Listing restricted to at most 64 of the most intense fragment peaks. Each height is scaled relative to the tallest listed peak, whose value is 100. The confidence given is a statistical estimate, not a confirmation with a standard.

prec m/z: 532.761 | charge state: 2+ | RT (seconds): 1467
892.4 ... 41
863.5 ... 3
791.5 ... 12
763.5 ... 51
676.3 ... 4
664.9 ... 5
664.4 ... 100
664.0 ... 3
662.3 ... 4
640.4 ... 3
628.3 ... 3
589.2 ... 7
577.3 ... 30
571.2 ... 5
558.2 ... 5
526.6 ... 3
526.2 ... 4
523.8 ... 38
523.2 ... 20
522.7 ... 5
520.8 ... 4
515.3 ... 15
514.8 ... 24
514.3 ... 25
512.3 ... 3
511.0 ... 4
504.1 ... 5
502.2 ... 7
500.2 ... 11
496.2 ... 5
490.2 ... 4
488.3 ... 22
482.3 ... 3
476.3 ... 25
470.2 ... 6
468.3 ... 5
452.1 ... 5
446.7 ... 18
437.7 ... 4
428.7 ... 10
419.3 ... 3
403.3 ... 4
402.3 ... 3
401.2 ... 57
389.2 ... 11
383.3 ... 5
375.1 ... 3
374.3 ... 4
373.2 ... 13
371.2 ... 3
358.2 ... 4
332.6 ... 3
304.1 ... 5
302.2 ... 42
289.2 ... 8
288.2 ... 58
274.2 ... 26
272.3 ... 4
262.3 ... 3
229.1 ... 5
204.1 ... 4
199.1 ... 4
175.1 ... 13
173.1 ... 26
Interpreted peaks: y(1) at 175.1, y(2) at 274.2, y(3) at 389.2, y(4) at 476.3, y(5) at 577.3, y(6) at 664.4, y(7) at 763.5, y(8) at 892.4, y(8)^2 at 446.7, b(2) at 173.1, b(3) at 302.2, b(4) at 401.2, b(5) at 488.3, b(7) at 676.3, b(8) at 791.5, y(3)-H2O at 371.2, b(5)-H2O at 470.2, b(6)-H2O at 571.2, a(4) at 373.2, precursor-H2O^2 at 523.8, b(4) M+1 at 402.3
Hits:
1. TAEVSTSDVR: confident, 99%
Modifications: none
Chemical formula: C42H73N13O19
Calculated mass: 1063.5146 Da
Cleavages seen: 8 of 9
From protein: Uncharacterized protein (AB1Y20_008974, A0AB34K2I1)
Location: 17-26
Measured neutral mass: 1063.507 Da

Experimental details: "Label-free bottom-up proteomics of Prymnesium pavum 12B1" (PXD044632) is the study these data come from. This sample is of Prymnesium parvum origin. The sample: strain: 12B1; material: lyophilized cell pellet; extract: tryptic peptides (urea/SDS lysate). The peptides come from proteins digested with trypsin. Instrument and fragmentation method: Orbitrap Fusion, CID. The fragment scans are low resolution (about ±0.5 m/z).